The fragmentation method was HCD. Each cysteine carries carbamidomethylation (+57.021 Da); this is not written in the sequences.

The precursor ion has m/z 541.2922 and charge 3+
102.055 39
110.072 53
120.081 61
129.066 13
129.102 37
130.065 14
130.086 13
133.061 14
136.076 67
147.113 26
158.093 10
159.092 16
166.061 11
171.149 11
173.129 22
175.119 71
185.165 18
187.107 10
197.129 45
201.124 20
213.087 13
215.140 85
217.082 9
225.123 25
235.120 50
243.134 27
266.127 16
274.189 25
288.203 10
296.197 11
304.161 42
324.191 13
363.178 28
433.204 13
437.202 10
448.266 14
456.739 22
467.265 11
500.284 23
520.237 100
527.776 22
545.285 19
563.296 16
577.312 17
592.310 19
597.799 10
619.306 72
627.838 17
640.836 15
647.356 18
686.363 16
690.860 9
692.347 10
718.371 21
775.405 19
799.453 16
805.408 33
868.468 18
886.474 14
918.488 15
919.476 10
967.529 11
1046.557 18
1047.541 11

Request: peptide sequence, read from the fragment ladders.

Neutral mass 1620.855 Da (precursor m/z 541.2922, 3+).

Here is the y series, read from the C-terminus and starting from water plus a proton (19.018):
y1 175.119: +156.101 = R
y2 304.161: +129.042 = E
y3 433.204: +129.043 = E
y4 520.237: +87.033 = S
y5 619.306: +99.069 = V
y6 718.371: +99.065 = V
y7 805.408: +87.037 = S
y8 918.488: +113.080 = L/I
y9 1046.557: +128.069 = Q
The whole peptide (MH+) lies 575.31 above the last y ion, matching a gap that this step does not resolve

So far the sequence reads [gap 575.31]QLSVVSEER, with masses in place of the unread parts. Each L may be isoleucine.

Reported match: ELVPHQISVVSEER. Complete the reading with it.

The gap of 575.31 is ELVPH, calculated 575.307.
Peptide mass: 1620.847 Da (calculated).

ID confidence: 0.99
Ions assigned: 102.055 (a1), 110.072 (imm H), 158.093 (y1-17), 173.129 (int. IS-28), 175.119 (y1), 187.107 (int. SV), 197.129 (int. VP), 201.124 (int. IS), 215.140 (a2), 217.082 (int. SE), 225.123 (b2-18), 235.120 (int. PH), 243.134 (b2), 266.127 (int. HQ), 304.161 (y2), 324.191 (b3-18), 363.178 (int. PHQ), 433.204 (y3), 520.237 (y4), 563.296 (int. PHQIS), 592.310 (y10^2+), 619.306 (y5), 640.836 (y11^2+), 686.363 (b6-18), 718.371 (y6), 799.453 (b7-18), 805.408 (y7), 886.474 (b8-18), 918.488 (y8), 1046.557 (y9)